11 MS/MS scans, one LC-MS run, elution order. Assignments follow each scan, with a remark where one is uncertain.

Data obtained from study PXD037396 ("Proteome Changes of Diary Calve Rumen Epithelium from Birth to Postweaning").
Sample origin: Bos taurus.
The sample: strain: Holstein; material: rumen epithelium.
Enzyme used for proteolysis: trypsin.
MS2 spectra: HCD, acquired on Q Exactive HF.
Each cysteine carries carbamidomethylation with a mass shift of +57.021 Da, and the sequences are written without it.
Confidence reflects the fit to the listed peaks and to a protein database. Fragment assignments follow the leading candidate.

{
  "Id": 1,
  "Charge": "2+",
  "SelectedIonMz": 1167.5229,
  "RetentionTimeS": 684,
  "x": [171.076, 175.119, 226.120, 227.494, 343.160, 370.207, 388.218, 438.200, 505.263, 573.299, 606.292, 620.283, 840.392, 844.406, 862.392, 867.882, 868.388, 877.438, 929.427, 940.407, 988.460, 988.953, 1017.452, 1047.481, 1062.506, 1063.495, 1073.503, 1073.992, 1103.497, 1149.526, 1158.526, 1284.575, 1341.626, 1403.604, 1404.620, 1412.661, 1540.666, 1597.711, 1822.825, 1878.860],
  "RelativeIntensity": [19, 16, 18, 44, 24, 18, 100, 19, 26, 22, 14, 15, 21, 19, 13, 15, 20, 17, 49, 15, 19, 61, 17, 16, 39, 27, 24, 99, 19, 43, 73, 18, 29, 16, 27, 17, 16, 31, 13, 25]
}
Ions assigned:
343.16,b4
505.26,y4
620.28,y5
867.88,y15²⁺
868.39,y15²⁺ iso1
877.44,y7
1158.53,precursor-H2O²⁺
1540.67,y13
1597.71,y14
Likeliest peptide: EAAALGSHGSCSTEVEKDTQEK, 90%
Mods: only the fixed ones; Molecular formula: C93H152N28O40S; Calculated monoisotopic mass: 2333.0441 Da; Mass error: -5.5 ppm; Backbone bonds with an ion: 7 of 21; Organism: Bos taurus; Order not shown by the fragments: E1-A4, L5-S7, S10-V15, E16-K17, T19-K22

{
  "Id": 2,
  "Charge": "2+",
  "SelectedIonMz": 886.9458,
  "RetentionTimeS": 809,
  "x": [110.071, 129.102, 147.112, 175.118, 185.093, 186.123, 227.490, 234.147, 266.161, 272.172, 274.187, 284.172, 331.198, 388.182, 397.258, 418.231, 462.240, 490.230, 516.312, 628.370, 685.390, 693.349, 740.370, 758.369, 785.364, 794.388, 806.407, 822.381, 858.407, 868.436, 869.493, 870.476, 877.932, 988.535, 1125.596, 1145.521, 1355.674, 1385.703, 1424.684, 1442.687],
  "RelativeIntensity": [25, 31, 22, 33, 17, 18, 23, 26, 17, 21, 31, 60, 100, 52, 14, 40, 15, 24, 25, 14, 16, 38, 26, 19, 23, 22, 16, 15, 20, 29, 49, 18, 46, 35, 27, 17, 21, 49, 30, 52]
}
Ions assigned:
110.07,imm. H
129.10,y1-H2O
147.11,y1
185.09,SP internal
186.12,b2
234.15,y2
331.20,y3
388.18,b4
418.23,y4
628.37,y6
685.39,y7
693.35,y13²⁺
785.36,b7
794.39,y15²⁺
877.93,precursor-H2O²⁺
988.54,y10
1125.60,y11
1145.52,b11
1355.67,b13
1385.70,y13
1424.68,b14-H2O
1442.69,b14
Likeliest peptide: GKSDPYHTTTGPLSPSK, 99%
Mods: none; Molecular formula: C77H121N21O27; Calculated monoisotopic mass: 1771.8741 Da; Mass error: +1.7 ppm; Backbone bonds with an ion: 10 of 16; Organism: Bos taurus; Order not shown by the fragments: G1-K2, S3-D4, P5-Y6, P12-L13

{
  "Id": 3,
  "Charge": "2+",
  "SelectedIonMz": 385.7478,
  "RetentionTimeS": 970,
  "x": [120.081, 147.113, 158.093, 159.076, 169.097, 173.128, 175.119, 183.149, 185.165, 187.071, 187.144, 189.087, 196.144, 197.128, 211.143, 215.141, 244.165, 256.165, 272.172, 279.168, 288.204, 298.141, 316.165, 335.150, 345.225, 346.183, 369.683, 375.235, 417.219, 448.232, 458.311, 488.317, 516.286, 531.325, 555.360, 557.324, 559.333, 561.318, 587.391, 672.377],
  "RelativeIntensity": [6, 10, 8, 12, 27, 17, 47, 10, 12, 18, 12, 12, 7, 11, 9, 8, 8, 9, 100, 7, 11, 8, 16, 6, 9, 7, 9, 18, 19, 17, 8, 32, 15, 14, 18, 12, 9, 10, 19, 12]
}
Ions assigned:
158.09,y1-NH3
175.12,y1
345.23,y3
458.31,y4
555.36,y5
Likeliest peptide: KSPLLGR, 85%
Mods: none; Molecular formula: C34H63N11O9; Calculated monoisotopic mass: 769.4810 Da; Mass error: +0.0 ppm; Backbone bonds with an ion: 4 of 6; Organism: Bos taurus; Order not shown by the fragments: K1-S2, L5-G6

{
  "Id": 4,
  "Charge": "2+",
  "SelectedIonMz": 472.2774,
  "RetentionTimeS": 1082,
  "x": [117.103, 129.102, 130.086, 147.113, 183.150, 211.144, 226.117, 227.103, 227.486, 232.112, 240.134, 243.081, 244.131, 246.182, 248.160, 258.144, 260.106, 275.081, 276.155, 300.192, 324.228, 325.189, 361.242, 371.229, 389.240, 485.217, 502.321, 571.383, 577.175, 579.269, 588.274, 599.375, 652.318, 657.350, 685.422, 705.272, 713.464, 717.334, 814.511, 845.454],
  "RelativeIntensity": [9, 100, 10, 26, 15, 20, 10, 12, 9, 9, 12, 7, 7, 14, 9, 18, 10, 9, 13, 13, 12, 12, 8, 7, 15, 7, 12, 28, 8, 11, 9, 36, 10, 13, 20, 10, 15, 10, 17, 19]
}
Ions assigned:
129.10,y1-H2O
130.09,y1-NH3
147.11,y1
226.12,b2-H2O
227.10,b2-NH3
244.13,b2
258.14,y2-H2O
276.16,y2
300.19,y5²⁺
324.23,PLI internal
371.23,y3-H2O
389.24,y3
502.32,y4
599.38,y5
Likeliest peptide: KDTPLIEK, 99%
Mods: none; Molecular formula: C42H74N10O14; Calculated monoisotopic mass: 942.5386 Da; Mass error: +1.7 ppm; Backbone bonds with an ion: 6 of 7; Organism: Bos taurus; Order not shown by the fragments: K1-D2

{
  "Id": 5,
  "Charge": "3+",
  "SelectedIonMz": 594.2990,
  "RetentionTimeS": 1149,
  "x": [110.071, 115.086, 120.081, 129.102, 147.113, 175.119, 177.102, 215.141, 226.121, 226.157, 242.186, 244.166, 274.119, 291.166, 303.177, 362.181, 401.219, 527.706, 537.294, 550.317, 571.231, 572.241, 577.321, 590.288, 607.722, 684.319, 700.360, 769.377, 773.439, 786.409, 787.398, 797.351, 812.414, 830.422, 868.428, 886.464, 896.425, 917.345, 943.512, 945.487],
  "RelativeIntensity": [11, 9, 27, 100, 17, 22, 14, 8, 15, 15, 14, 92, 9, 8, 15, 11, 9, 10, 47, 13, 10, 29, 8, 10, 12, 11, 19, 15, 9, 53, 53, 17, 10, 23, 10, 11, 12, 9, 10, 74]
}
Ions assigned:
175.12,y1
303.18,y2
572.24,b5
590.29,y5
769.38,y7-NH3
786.41,y7
797.35,b7
868.43,a8
896.43,b8
Likeliest peptide: DRDGQPQVVPVATDQR, 90%
Mods: none; Molecular formula: C73H121N25O27; Calculated monoisotopic mass: 1779.8864 Da; Mass error: -6.3 ppm; Backbone bonds with an ion: 7 of 15; Order not shown by the fragments: D1-Q5, P6-Q7, P10-V11, A12-D14

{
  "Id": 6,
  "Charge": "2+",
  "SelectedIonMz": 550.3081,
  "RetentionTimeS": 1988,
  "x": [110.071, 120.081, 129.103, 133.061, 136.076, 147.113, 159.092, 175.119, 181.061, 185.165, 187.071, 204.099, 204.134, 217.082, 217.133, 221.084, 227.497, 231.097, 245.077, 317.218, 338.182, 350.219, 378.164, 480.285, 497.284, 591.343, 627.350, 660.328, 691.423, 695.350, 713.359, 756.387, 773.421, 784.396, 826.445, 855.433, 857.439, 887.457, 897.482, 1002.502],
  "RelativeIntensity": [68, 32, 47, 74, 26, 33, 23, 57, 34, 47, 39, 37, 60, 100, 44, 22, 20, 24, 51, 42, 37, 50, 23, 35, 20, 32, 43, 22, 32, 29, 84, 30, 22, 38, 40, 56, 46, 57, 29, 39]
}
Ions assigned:
175.12,y1
185.17,a2
660.33,y5
756.39,y6-NH3
773.42,y6
887.46,y7
Likeliest peptide: VLNLNEELR, 90%
Mods: none; Molecular formula: C47H82N14O16; Calculated monoisotopic mass: 1098.6033 Da; Mass error: -1.5 ppm; Backbone bonds with an ion: 4 of 8; Organism: Bos taurus; Order not shown by the fragments: V1-L2, N5-L8

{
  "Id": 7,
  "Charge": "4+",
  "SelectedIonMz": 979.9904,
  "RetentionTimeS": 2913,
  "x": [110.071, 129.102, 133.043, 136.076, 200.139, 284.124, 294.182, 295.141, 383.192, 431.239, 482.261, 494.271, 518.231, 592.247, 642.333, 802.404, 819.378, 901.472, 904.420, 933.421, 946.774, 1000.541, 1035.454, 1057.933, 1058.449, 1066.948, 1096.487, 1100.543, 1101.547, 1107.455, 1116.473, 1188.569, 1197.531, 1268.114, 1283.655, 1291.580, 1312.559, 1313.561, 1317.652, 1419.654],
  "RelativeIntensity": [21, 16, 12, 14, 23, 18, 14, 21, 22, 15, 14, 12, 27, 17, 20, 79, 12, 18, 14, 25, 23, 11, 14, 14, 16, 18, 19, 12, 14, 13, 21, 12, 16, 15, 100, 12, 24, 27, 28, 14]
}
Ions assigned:
110.07,imm. H
136.08,imm. Y
284.12,GEP internal
383.19,EGVP internal
482.26,PGEVV internal
518.23,b11²⁺
642.33,y13²⁺
802.40,y8
901.47,y9
1000.54,y10
1035.45,b11
1100.54,b32³⁺
1268.11,b24²⁺
1283.66,y13
1317.65,b25²⁺
Likeliest peptide: RGGSPGAEHGEPDVLKDELQLYEGVPGEVVPSGESGLR, 60%

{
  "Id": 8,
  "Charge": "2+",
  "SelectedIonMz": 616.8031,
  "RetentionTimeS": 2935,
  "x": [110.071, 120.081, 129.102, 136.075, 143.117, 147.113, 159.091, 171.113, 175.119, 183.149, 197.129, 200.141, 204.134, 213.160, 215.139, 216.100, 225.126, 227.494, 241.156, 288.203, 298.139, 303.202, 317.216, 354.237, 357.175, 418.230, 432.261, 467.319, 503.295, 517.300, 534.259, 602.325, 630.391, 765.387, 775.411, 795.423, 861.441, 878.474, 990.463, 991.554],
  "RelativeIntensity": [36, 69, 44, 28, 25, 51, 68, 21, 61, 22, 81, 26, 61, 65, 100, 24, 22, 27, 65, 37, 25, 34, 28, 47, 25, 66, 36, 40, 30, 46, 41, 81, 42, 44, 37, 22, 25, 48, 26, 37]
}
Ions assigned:
129.10,y1-H2O
147.11,y1
159.09,imm. W
204.13,y2
215.14,a2
225.13,b2-H2O
317.22,y3
503.30,y4
861.44,y7
990.46,y8
Likeliest peptide: EIEDGWWLGK, 99%
Mods: none; Molecular formula: C58H81N13O17; Calculated monoisotopic mass: 1231.5873 Da; Mass error: +3.5 ppm; Backbone bonds with an ion: 6 of 9; Order not shown by the fragments: E1-I2, D4-W6

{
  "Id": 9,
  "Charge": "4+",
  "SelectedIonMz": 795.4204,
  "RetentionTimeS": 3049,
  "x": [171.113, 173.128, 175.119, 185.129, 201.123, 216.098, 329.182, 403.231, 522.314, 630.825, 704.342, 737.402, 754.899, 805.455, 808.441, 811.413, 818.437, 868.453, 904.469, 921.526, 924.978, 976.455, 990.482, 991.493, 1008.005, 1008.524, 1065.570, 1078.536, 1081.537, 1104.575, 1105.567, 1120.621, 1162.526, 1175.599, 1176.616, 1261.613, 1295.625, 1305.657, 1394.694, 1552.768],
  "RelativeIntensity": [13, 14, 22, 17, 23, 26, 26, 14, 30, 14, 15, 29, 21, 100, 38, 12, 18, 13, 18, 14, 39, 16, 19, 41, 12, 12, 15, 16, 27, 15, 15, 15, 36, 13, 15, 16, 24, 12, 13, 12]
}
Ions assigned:
175.12,y1
329.18,b3
403.23,y7²⁺
805.46,y7
808.44,b7-H2O
811.41,b16²⁺
924.98,b18²⁺
1008.01,b20-H2O²⁺
1081.54,b21²⁺
Likeliest peptide: ITNNVQRPGFASHAAGINPSELVPYGLSLR, 60%

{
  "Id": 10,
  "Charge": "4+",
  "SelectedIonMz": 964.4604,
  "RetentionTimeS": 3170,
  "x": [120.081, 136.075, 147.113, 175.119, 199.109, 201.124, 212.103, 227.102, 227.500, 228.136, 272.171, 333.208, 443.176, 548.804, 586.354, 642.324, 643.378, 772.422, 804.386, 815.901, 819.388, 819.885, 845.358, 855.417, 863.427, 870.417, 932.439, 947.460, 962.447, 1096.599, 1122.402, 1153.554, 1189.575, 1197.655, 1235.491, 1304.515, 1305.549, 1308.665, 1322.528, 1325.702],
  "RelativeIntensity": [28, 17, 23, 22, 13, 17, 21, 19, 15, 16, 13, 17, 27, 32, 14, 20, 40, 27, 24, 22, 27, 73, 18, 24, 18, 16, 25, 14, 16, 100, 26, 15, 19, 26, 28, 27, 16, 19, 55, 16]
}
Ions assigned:
120.08,imm. F
136.08,imm. Y
147.11,y1
199.11,TP internal
201.12,LS internal
212.10,PN internal
227.10,PE internal
333.21,y3
443.18,PETD internal
548.80,y11²⁺
586.35,y6
643.38,y7
772.42,y8
1096.60,y11
1122.40,b10
1197.66,y12
1235.49,b11
1304.52,b12-H2O
1308.67,y13-NH3
1322.53,b12
1325.70,y13
Likeliest peptide: GSETSHCFTDLSPETDYGVTVFVQTPNLEGPGVSVK, 90%
Mods: only the fixed ones; Molecular formula: C168H256N42O60S; Calculated monoisotopic mass: 3853.7993 Da; Mass error: +3.4 ppm; Backbone bonds with an ion: 11 of 35; Organism: Bos taurus; Order not shown by the fragments: G1-D10, P13-V23, P26-L28, P31-V33, S34-V35

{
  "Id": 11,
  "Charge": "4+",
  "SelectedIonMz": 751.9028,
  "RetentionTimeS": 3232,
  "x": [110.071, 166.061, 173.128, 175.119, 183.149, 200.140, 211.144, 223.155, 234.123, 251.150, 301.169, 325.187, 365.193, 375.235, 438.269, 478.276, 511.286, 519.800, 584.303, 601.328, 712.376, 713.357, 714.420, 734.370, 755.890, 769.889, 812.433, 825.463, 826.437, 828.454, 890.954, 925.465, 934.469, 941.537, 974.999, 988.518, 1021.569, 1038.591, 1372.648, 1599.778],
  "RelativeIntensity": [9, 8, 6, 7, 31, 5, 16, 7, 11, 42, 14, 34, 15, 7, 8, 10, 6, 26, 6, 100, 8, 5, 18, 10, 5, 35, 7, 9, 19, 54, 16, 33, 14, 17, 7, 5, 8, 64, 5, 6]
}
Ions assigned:
110.07,imm. H
175.12,y1
183.15,PL-CO internal
211.14,PL internal
223.16,a2
251.15,b2
301.17,y5²⁺
325.19,PLN internal
365.19,b3
375.24,y3
438.27,PLNL internal
478.28,b4
511.29,y9-NH3²⁺
519.80,y9²⁺
584.30,y5-NH3
601.33,y5
712.38,b6
714.42,y6
734.37,b12²⁺
769.89,b13²⁺
825.46,b7
826.44,b14²⁺
828.45,y7
890.95,b15²⁺
925.47,b16-H2O²⁺
934.47,b16²⁺
941.54,y8
975.00,b17-H2O²⁺
988.52,b8
1021.57,y9-NH3
1038.59,y9
Likeliest peptide: LHNLSFLYLDHNALESVPLNLPESLR, 99%
Mods: none; Molecular formula: C137H214N36O40; Calculated monoisotopic mass: 3003.5818 Da; Mass error: +0.1 ppm; Backbone bonds with an ion: 18 of 25; Organism: Bos taurus; Order not shown by the fragments: L1-H2, S5-F6, L9-N12, P22-E23, S24-L25